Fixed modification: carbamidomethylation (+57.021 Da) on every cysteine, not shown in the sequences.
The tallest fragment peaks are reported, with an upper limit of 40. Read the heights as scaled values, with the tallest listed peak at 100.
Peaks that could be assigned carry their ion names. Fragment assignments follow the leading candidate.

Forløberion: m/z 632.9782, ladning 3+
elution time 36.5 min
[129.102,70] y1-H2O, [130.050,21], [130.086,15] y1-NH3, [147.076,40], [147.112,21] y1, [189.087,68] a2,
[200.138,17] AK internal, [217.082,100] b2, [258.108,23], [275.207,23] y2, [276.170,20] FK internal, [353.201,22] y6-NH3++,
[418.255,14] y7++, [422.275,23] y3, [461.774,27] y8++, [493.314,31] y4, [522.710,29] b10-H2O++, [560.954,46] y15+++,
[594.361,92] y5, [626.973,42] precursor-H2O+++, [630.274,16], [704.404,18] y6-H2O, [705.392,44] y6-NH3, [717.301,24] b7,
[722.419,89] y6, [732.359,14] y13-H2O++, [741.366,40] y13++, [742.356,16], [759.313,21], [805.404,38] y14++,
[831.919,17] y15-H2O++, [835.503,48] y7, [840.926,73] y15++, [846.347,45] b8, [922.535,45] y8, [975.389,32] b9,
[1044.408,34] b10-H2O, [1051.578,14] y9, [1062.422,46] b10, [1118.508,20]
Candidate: SEAKDGEEESLQTAFKK
P(correct): 99%
Mods: none; Formula: C80H129N21O32; Calculated mass: 1895.9113 Da; Precursor error: +0.8 ppm; Bonds covered: 13 of 16; Protein match: Oxidative stress-responsive serine-rich protein 1 (OSER1, Q9NX31); Species: Homo sapiens; Stretches of unproven order: S1-E2, D5-E7

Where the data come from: Sample from Homo sapiens. The digesting enzyme was trypsin. The fragments were produced by HCD.